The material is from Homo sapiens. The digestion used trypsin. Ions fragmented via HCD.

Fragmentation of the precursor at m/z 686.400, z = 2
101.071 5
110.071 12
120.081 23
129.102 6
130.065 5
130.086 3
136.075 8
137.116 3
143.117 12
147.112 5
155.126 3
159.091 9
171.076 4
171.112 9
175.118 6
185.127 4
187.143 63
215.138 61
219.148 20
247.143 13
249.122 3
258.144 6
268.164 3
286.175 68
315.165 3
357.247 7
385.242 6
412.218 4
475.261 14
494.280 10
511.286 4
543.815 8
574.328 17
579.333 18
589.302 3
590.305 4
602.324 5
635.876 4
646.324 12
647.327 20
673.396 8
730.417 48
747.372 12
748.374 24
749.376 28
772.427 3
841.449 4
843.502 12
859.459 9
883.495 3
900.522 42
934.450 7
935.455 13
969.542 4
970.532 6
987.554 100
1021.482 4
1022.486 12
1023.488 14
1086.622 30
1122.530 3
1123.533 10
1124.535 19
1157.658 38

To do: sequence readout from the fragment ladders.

The neutral mass of the precursor (m/z 686.400, 2+) is 1370.785 Da.

y ions, from the C-terminus, starting at water plus a proton (19.018):
y1 147.112: +128.094 = K
y? 475.261: +328.149 = a gap, left open
y? 574.328: +99.067 = V
y? 673.396: +99.068 = V
y? 730.417: +57.021 = G
y? 843.502: +113.085 = L/I
y? 900.522: +57.020 = G
y? 987.554: +87.032 = S
y? 1086.622: +99.068 = V
y? 1157.658: +71.036 = A
Gap from the last y ion to MH+: 214.13 = maybe L/I + T; order not shown

b series read N-terminus first; origin at a proton (1.007):
b2 215.138: +214.131 = maybe L/I + T; order not shown
b3 286.175: +71.037 = A
b4 385.242: +99.067 = V

Sequence with mass gaps: [gap 214.131]AVSGLGVV[gap 328.149]K. L is written for L/I.

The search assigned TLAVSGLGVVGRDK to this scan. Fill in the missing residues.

TL weighs 214.132, for the gap of 214.131.
GRD weighs 328.150, for the gap of 328.149.
Calculated mass 1370.788 Da; observed 1370.785 Da.

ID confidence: secure, 99%
Assigned peaks: 129.102: y1-H2O; 130.086: y1-NH3; 143.117: AV-CO internal; 147.112: y1; 171.112: AV internal; 185.127: LA internal; 187.143: a2; 215.138: b2; 258.144: AVS internal; 268.164: b3-H2O; 286.175: b3; 315.165: AVSG internal; 357.247: a4; 385.242: b4; 475.261: y4; 494.280: y10++; 511.286: b6-H2O; 543.815: y11++; 574.328: y5; 579.333: y12++; 635.876: y13++; 673.396: y6; 730.417: y7; 843.502: y8; 883.495: y9-NH3; 900.522: y9; 969.542: y10-H2O; 970.532: y10-NH3; 987.554: y10; 1086.622: y11; 1157.658: y12